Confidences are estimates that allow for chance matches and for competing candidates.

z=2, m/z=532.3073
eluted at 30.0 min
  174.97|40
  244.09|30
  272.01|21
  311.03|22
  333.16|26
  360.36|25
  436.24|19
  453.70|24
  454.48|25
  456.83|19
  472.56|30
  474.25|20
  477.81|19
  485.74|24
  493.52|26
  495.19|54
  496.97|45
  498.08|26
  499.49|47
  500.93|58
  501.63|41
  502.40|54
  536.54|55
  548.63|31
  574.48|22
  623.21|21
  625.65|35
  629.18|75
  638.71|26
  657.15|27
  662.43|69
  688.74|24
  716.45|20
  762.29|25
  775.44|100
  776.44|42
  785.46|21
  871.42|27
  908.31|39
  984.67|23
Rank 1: [Carbamidomethyl]-TLIYRANR
Reliability: 90%
Formula: C46H78N16O13
Calculated monoisotopic mass: 1062.5934 Da
Matched intensity: 23%
Bonds covered: 4 of 7
Fragment assignments: 775.44 -> b6 | 776.44 -> b6 13C | 174.97 -> y1 | 244.09 -> a2 | 871.42 -> b7-H2O | 360.36 -> y3 | 453.70 -> y7²⁺ | 272.01 -> b2 or y2-NH3

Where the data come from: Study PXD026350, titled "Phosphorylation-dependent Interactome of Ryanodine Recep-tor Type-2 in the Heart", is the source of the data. organism=Mus musculus. Protein digestion was performed with trypsin. These are CID spectra acquired on LTQ Orbitrap Discovery. Fragment m/z values are accurate only to about 0.5.